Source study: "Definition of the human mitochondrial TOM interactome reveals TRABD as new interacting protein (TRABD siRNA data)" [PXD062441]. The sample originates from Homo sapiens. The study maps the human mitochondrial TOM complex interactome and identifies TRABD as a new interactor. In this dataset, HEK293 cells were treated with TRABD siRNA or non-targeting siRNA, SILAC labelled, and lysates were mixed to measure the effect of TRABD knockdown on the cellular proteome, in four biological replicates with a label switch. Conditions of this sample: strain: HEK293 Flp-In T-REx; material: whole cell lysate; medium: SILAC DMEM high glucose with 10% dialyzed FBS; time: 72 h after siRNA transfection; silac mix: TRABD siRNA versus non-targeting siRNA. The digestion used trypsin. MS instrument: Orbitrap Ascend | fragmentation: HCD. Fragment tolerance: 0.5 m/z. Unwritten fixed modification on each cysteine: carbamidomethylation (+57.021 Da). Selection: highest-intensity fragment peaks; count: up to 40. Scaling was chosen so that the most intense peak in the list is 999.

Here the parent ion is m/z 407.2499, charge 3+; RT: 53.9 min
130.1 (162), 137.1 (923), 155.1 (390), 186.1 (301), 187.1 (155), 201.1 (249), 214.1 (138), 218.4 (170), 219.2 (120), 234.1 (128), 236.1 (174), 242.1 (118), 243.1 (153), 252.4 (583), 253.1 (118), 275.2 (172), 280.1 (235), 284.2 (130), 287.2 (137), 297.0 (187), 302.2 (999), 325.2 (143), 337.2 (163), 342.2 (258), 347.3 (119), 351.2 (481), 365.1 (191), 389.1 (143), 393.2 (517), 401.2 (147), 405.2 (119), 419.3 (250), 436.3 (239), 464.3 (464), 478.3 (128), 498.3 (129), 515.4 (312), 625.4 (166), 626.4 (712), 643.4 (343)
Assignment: VK(+8.01)DILQNVFK(+8.01) [firm]
PTMs: a heavy SILAC label on K2 and a heavy SILAC label on K10
Theoretical neutral mass: 1218.7307 Da
Error: -2.3 ppm
Backbone bonds with an ion: 8 of 9
Protein: ATP-dependent DNA helicase Q1 (RECQL, P46063)
Precursor neutral mass: 1218.728 Da
Residues whose order the peaks leave open: V1-K2
Matched peaks:
137.1	y1-H2O
155.1	y1
201.1	y3++
236.1	b2
284.2	y2-H2O
302.2	y2
351.2	b3
401.2	y3
436.3	a4
464.3	b4
498.3	y4-NH3
515.4	y4
643.4	y5